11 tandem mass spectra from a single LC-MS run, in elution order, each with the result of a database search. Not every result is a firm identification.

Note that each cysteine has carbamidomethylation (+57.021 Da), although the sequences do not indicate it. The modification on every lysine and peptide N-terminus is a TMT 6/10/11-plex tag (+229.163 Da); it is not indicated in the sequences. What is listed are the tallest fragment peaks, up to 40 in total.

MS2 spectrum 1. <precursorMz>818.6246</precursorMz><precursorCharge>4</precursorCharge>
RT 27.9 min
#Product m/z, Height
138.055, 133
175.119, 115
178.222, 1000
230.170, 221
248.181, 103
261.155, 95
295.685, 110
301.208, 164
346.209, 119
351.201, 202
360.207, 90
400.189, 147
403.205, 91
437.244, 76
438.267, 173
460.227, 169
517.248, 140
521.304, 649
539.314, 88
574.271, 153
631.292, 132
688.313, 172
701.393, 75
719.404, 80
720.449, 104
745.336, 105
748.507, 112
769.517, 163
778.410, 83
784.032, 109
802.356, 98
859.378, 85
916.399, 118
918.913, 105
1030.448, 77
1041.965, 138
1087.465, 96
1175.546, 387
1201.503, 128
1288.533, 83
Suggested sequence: AHTPT[+79.9663]PGIYMGRPTHSGGGGGGGGGGGGGGGGGGGR
Match confidence: 0.70
Not ruled out: AHT[+79.9663]PTPGIYMGRPTHSGGGGGGGGGGGGGGGGGGGR [0.25]
The peaks do not settle the modification site.
Fragment ions, taking the likeliest candidate: {"b3-H2O": 521.304, "intact tag": 230.170, "b2": 438.267, "y10": 688.313, "y6": 460.227, "b1": 301.208, "y8": 574.271, "b5-H2O²⁺": 400.189, "y7": 517.248, "y9": 631.292, "y19": 1201.503, "y14": 916.399, "y1": 175.119, "y25²⁺": 918.913, "y11": 745.336, "y12": 802.356, "y17": 1087.465, "b3-H2O²⁺": 261.155, "y5": 403.205, "b5-H3PO4²⁺": 360.207, "b3": 539.314, "y13": 859.378, "b5-H3PO4": 719.404, "y16": 1030.448, "b7-H3PO4²⁺": 437.244}

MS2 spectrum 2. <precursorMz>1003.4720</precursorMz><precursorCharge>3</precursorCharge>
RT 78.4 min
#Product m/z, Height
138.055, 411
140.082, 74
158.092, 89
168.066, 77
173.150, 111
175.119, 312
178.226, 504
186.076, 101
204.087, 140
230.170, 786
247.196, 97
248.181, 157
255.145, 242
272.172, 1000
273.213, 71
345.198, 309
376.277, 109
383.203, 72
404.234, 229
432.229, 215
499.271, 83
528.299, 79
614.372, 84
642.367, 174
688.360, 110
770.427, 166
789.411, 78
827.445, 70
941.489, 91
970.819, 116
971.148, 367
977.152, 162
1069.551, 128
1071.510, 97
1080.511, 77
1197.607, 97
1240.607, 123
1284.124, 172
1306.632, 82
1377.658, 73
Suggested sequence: DSPLQGGGQQNSQAGQRNS[+79.9663]TSSIEPR
Match confidence: 0.50
Not ruled out: DSPLQGGGQQNS[+79.9663]QAGQRNSTSSIEPR [0.35]
The peaks do not settle the modification site.
Fragment ions, taking the likeliest candidate: {"y2": 272.172, "intact tag": 230.170, "prec-H3PO4³⁺ 13C": 971.148, "y1": 175.119, "b1": 345.198, "y2-NH3": 255.145, "a2": 404.234, "b2": 432.229, "b4": 642.367, "b5": 770.427, "b9": 1069.551, "prec-H3PO4³⁺": 970.819, "y6": 688.360, "b10": 1197.607, "b8": 941.489, "y1-NH3": 158.092, "a4": 614.372, "y7": 789.411, "y3-H2O": 383.203, "b6": 827.445}

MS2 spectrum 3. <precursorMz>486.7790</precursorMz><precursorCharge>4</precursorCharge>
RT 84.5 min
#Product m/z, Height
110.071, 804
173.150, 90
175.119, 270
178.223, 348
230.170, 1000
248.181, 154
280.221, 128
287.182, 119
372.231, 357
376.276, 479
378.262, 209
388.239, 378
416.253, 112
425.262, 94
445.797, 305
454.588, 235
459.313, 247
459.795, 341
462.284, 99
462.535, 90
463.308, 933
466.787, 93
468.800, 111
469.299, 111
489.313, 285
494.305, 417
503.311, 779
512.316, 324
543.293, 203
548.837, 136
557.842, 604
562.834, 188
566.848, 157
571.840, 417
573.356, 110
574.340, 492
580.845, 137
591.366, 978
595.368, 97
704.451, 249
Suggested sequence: KVS[+79.9663]YSHIQSK
Match confidence: 0.95
Fragment ions: {"intact tag": 230.170, "y3": 591.366, "y2": 463.308, "imm(H)": 110.071, "b5-H3PO4²⁺": 503.311, "y3-NH3": 574.340, "y1": 376.276, "b6-H3PO4²⁺": 571.840, "b4-H3PO4²⁺": 459.795, "y4": 704.451, "b3-H3PO4²⁺": 378.262, "b5-H2O²⁺": 543.293, "y3-H2O²⁺": 287.182, "y3-H2O": 573.356, "prec-H3PO4⁴⁺": 462.284, "prec-H3PO4⁴⁺ 13C": 462.535}

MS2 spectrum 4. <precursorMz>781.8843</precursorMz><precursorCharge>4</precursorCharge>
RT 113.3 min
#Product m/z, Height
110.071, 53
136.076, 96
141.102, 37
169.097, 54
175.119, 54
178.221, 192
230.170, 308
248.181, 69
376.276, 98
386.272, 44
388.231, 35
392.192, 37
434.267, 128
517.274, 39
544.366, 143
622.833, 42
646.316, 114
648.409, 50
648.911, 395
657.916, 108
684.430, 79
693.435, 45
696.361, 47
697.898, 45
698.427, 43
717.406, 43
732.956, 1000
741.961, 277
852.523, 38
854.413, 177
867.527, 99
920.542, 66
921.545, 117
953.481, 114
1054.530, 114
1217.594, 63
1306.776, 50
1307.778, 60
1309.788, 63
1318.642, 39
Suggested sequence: RPLTTS[+79.9663]PSLEGTQETYTVAHEENVR
Match confidence: 0.80
Not ruled out: RPLT[+79.9663]TSPSLEGTQETYTVAHEENVR [0.10]; RPLTT[+79.9663]SPSLEGTQETYTVAHEENVR [0.10]
The peaks do not settle the modification site.
Fragment ions, taking the likeliest candidate: {"intact tag": 230.170, "y7": 854.413, "b6-H3PO4²⁺": 434.267, "y9": 1054.530, "y5": 646.316, "y8": 953.481, "b6-H3PO4": 867.527, "imm(Y)": 136.076, "y10": 1217.594, "y1": 175.119, "imm(H)": 110.071, "b10²⁺": 696.361, "b1": 386.272, "b9-H2O²⁺": 622.833, "y4": 517.274, "y11": 1318.642, "y6²⁺": 392.192, "y3": 388.231}

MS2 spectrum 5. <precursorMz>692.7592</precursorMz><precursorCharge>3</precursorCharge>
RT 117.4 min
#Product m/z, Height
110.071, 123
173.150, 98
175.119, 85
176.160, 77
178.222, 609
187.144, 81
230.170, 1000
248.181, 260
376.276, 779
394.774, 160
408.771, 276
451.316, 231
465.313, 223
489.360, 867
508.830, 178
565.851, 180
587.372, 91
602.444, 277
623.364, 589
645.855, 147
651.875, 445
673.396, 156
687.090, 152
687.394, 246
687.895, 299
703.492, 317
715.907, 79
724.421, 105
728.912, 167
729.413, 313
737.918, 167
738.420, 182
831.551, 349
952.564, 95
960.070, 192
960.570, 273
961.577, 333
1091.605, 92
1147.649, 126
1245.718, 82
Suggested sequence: GKATISNDGATILK
Match confidence: 0.99
Fragment ions: {"intact tag": 230.170, "y2": 489.360, "y1": 376.276, "b8²⁺": 623.364, "b9²⁺": 651.875, "y6": 831.551, "y4": 703.492, "b10²⁺ 13C": 687.895, "y3": 602.444, "b4²⁺": 408.771, "b10²⁺": 687.394, "b5²⁺": 465.313, "b11²⁺ 13C": 738.420, "b7²⁺": 565.851, "b6²⁺": 508.830, "b11-H2O²⁺": 728.912, "b11²⁺": 737.918, "prec-NH3³⁺": 687.090, "y9": 1147.649, "b8": 1245.718}

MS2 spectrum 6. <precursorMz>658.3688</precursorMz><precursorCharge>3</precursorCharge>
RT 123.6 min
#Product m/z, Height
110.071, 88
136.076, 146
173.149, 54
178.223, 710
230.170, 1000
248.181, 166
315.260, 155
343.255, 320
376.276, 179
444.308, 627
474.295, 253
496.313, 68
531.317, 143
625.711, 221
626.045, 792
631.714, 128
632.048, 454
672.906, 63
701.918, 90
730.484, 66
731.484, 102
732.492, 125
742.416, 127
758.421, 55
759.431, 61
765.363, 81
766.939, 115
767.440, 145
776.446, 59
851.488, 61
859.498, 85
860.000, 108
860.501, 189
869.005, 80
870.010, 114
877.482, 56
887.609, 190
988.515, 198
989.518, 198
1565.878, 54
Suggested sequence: IMGPNYT[+79.9663]PGKK
Match confidence: 0.99
Fragment ions: {"intact tag": 230.170, "y4²⁺": 444.308, "b1": 343.255, "b2": 474.295, "prec-H3PO4³⁺": 625.711, "b7-H3PO4 13C": 989.518, "b7-H3PO4": 988.515, "y4": 887.609, "y1": 376.276, "a1": 315.260, "imm(Y)": 136.076, "y10-H3PO4²⁺ 13C": 767.440, "b3": 531.317, "b5": 742.416, "y10-H3PO4²⁺": 766.939, "y8-H3PO4²⁺": 672.906}

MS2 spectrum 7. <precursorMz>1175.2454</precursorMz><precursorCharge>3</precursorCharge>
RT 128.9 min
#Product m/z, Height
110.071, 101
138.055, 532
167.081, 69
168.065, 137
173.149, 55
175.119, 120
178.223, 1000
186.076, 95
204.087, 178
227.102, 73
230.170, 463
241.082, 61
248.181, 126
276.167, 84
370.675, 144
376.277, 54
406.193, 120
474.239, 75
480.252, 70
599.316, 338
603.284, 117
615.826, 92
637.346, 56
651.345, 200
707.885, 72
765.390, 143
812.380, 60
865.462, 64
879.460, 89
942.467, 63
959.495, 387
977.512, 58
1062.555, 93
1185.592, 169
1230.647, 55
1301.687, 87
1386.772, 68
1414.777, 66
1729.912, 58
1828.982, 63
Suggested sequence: AFRGQGSEPAAITGGQVGPETPEPPPS[+79.9663]PPETR
Match confidence: 0.90
Fragment ions: {"intact tag": 230.170, "y9-H3PO4": 959.495, "y5": 599.316, "b11²⁺": 651.345, "y11-H3PO4": 1185.592, "y7-H3PO4": 765.390, "y1": 175.119, "b8": 1062.555, "b10²⁺": 615.826, "b16²⁺": 879.460, "b11": 1301.687, "y2": 276.167, "b12²⁺": 707.885, "y9-H3PO4²⁺": 480.252, "a12": 1386.772, "b12": 1414.777, "b10": 1230.647}

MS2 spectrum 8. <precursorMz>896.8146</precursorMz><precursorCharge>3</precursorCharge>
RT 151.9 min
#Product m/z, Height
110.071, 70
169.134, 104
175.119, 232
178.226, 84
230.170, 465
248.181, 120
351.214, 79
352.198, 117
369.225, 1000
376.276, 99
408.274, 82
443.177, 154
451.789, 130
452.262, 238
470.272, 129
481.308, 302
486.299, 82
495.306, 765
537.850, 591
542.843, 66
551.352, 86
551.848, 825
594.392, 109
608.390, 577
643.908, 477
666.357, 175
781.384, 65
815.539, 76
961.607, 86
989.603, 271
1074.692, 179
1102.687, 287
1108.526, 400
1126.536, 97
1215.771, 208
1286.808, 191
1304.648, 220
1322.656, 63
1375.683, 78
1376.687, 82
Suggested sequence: VKESSIIAPVPTEDVDT[+79.9663]PPR
Match confidence: 0.99
Fragment ions: {"y3": 369.225, "b6²⁺": 551.848, "b5²⁺": 495.306, "b7²⁺": 608.390, "b8²⁺": 643.908, "intact tag": 230.170, "y10-H3PO4": 1108.526, "b6": 1102.687, "b5": 989.603, "y4-H3PO4": 452.262, "y1": 175.119, "y12-H3PO4": 1304.648, "b7": 1215.771, "b8": 1286.808, "a6": 1074.692, "y6-H3PO4": 666.357, "int(PTED)": 443.177, "b4²⁺": 451.789, "y3-NH3": 352.198, "a5": 961.607, "y13-H3PO4 13C": 1376.687, "b3²⁺": 408.274, "b5-H2O²⁺": 486.299, "y3-H2O": 351.214, "y13-H3PO4": 1375.683, "b3": 815.539, "b6-H2O²⁺": 542.843, "y7-H3PO4": 781.384}

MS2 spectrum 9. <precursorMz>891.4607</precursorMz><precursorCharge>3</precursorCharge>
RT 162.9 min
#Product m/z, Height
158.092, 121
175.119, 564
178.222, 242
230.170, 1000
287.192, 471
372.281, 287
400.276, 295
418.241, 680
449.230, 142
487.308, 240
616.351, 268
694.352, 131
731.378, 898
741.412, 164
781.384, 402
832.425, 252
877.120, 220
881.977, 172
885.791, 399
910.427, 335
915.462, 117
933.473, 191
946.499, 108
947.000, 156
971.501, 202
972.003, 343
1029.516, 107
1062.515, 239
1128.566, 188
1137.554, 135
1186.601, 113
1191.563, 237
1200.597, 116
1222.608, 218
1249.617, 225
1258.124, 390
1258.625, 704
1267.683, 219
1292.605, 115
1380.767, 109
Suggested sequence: GLSEDTTEETLKESFEGSVR
Match confidence: 0.99
Fragment ions: {"intact tag": 230.170, "b5": 731.378, "y4": 418.241, "y1": 175.119, "b1": 287.192, "y7": 781.384, "prec-NH3³⁺": 885.791, "y15²⁺ 13C": 972.003, "y8": 910.427, "b2": 400.276, "a2": 372.281, "b4": 616.351, "b6": 832.425, "b3": 487.308, "b8": 1062.515, "b9": 1191.563, "y9": 1267.683, "y15²⁺": 971.501, "b7": 933.473, "b12²⁺": 881.977, "y11²⁺": 741.412, "b13²⁺ 13C": 947.000, "y6": 694.352, "y1-NH3": 158.092, "b7-H2O": 915.462, "b10": 1292.605, "y10": 1380.767, "b13²⁺": 946.499}

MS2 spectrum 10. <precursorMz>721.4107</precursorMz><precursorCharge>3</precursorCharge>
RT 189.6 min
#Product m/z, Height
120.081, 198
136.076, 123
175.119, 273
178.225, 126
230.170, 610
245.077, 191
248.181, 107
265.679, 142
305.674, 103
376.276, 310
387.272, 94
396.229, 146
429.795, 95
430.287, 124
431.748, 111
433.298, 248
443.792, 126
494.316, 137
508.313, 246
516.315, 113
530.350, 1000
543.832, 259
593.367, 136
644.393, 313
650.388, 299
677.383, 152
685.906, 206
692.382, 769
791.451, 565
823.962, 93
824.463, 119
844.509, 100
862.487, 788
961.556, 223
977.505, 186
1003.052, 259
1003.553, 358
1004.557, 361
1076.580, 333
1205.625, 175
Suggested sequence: GKIEEAVNAFEELVR
Match confidence: 0.98
Fragment ions: {"intact tag": 230.170, "y9": 1076.580, "b8²⁺": 650.388, "y1": 175.119, "b6²⁺": 543.832, "b5²⁺": 508.313, "b9²⁺": 685.906, "imm(F)": 120.081, "y8": 977.505, "b7²⁺": 593.367, "b4²⁺": 443.792, "b11²⁺ 13C": 824.463, "y4": 516.315, "y3": 387.272, "b11²⁺": 823.962}
Probably co-isolated: TVFDVAVDELSLNPGK (3+, m/z 721.41): y1 376.276, b2 430.287, y2 433.298, y3 530.350, y4 644.393, b4 692.382, b5 791.451, y6 844.509, b6 862.487, b7 961.556, b9 1205.625

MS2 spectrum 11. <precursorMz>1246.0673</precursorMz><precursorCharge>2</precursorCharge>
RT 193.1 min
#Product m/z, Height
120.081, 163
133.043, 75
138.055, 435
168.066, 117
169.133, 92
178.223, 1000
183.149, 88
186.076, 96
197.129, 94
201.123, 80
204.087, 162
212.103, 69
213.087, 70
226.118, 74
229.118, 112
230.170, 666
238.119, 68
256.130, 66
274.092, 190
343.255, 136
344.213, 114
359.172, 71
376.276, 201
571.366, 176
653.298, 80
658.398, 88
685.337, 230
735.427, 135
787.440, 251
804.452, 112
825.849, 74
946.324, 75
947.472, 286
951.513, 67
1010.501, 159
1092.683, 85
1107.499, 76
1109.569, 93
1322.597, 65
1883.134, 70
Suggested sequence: LVESECCQSSLVEMIFSED
Match confidence: 0.90
Fragment ions: {"intact tag": 230.170, "b6": 947.472, "b5": 787.440, "b3": 571.366, "imm(F)": 120.081, "b1": 343.255, "b4": 658.398, "b7": 1107.499, "imm(C(cam))": 133.043, "b9": 1322.597}

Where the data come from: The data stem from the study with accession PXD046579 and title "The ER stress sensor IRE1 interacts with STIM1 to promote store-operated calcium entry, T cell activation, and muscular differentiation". The material is from Mus musculus. Recorded for this sample: strain: mouse embryonic fibroblasts; material: cells; medium: 25 mM glucose medium; extract: Fe-NTA phosphopeptide enrichment; mixed genotypes: IRE1 knockout and IRE1 knockout with IRE1-HA re-expression. Protease used: trypsin. Instrument = Orbitrap Fusion Lumos; fragmentation = HCD.